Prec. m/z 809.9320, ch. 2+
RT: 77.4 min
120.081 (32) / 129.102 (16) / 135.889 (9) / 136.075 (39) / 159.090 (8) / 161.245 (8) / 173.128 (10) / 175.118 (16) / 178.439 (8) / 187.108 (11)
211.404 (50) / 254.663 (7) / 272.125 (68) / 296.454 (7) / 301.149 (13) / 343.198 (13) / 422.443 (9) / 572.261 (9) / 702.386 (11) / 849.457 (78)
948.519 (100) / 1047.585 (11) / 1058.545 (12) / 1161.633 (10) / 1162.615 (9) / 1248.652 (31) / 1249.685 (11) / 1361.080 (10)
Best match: VGDVSNVVFTNGAIAR, 99%
PTMs: none | Elemental formula: C70H115N21O23 | Mass error: +1.2 ppm | Bonds covered: 8 of 15 | Precursor neutral mass: 1617.849 Da | Stretches of unproven order: V1-D3, T10-A15
Assignments:
y1 +R: 175.12
y7: 702.39
y8 +F: 849.46
y9 +V: 948.52
y10 +V: 1047.59
y11 +N: 1161.63
y12 +S: 1248.65
b3 +VGD: 272.13
b6 +VSN: 572.26
a2: 129.10
int(VS): 187.11
int(VSN): 301.15
immonium F: 120.08

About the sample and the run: Experimental condition: organism: human gut metagenome; material: feces. Protease for the digest: trypsin. MS used: Q Exactive HF.